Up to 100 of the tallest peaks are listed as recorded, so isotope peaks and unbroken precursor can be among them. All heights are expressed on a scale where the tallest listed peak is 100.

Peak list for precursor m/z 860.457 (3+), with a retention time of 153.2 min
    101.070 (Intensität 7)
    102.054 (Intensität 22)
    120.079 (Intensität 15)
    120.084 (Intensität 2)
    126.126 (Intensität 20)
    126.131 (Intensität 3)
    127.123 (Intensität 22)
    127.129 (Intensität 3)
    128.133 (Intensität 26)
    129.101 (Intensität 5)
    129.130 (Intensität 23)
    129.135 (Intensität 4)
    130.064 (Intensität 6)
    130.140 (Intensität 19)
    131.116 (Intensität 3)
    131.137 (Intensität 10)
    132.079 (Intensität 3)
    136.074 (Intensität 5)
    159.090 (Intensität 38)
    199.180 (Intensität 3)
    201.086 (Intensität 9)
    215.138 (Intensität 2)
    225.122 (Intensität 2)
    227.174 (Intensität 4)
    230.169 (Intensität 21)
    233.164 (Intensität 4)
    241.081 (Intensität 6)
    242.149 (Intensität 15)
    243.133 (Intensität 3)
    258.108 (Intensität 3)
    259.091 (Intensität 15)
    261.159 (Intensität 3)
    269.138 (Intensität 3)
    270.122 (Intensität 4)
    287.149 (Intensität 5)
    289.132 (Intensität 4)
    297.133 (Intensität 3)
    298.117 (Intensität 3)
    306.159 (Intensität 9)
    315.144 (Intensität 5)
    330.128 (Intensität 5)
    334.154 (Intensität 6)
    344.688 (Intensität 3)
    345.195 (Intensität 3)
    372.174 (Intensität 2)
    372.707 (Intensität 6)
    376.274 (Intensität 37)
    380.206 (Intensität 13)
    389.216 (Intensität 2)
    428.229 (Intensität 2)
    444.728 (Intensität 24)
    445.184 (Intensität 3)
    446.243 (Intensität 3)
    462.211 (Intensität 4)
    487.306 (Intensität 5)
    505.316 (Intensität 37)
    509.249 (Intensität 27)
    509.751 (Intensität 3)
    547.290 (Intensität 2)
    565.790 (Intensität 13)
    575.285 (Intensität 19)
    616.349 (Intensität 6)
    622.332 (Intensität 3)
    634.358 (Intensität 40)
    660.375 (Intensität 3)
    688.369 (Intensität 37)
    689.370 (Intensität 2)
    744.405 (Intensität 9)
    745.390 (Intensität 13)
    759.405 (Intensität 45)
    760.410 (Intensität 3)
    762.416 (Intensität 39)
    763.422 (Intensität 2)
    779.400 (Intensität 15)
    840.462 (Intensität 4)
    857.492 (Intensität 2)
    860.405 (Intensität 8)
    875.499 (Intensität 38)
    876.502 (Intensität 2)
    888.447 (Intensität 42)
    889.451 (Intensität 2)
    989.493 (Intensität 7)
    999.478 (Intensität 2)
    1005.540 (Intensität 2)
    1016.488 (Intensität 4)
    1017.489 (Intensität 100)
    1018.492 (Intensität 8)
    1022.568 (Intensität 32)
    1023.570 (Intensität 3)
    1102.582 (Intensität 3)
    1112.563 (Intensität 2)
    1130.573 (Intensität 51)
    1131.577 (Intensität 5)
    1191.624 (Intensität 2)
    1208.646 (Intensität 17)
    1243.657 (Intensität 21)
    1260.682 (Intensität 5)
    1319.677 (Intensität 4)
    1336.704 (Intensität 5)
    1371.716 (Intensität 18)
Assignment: [+229.1629]-DTELAEELLQWFLQEEK[+229.1629] (confident, 99%)
Modifications: a TMT 6/10/11-plex tag on the N-terminus and a TMT 6/10/11-plex tag on K17
Elemental formula: C112[13C]8H185N23[15N]2O37
Explained intensity: 86%
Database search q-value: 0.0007
Precursor neutral mass: 2578.349 Da
Order not fixed by the main ion series: none
Peak annotations:
imm(Q): 101.07
imm(E): 102.05
imm(F): 120.08
reporter: 126.13
reporter: 126.13
reporter: 127.12
reporter: 127.13
reporter: 128.13
reporter: 129.13
reporter: 129.14
reporter: 130.14
reporter: 131.14
imm(W): 159.09
internal-LL-CO: 199.18
internal-AE: 201.09
internal-EL-CO: 215.14
internal-EL-H2O: 225.12
internal-LL: 227.17
whole tag: 230.17
internal-FL-CO: 233.16
internal-EE-H2O: 241.08
internal-LQ: 242.15
internal-EL: 243.13
internal-QE: 258.11
internal-EE: 259.09
internal-FL: 261.16
internal-QW-CO: 287.15
internal-WF-CO: 306.16
internal-QW: 315.14
internal-AEE: 330.13
internal-WF: 334.15
b(1): 345.20
internal-EEL: 372.17
y(4)-H2O^2+: 372.71
y(1): 376.27
internal-FLQ: 389.22
b(2)-H2O: 428.23
b(2): 446.24
internal-QWF: 462.21
y(2)-H2O: 487.31
y(2): 505.32
a(3): 547.29
b(3): 575.29
y(3)-H2O: 616.35
y(3): 634.36
a(4): 660.38
b(4): 688.37
b(4) iso1: 689.37
y(4)-H2O: 744.41
y(4)-NH3: 745.39
b(5): 759.41
b(5) iso1: 760.41
y(4): 762.42
y(4) iso1: 763.42
y(5)-H2O: 857.49
y(5): 875.50
y(5) iso1: 876.50
b(6): 888.45
b(6) iso1: 889.45
a(7): 989.49
b(7)-H2O: 999.48
y(6)-NH3: 1005.54
b(7): 1017.49
b(7) iso1: 1018.49
y(6): 1022.57
y(6) iso1: 1023.57
a(8): 1102.58
b(8)-H2O: 1112.56
b(8): 1130.57
b(8) iso1: 1131.58
y(7)-NH3: 1191.62
y(7): 1208.65
b(9): 1243.66
y(8)-NH3: 1319.68
y(8): 1336.70
b(10): 1371.72

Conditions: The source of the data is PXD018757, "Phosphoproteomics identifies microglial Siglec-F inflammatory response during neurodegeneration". Species: Mus musculus. Sample details: method: TMT labelled, phosphopeptide enrichment, LC-MS/MS; extract: phosphotyrosine enrichment. The protein sample was treated with trypsin for digestion. The fragmentation method was HCD.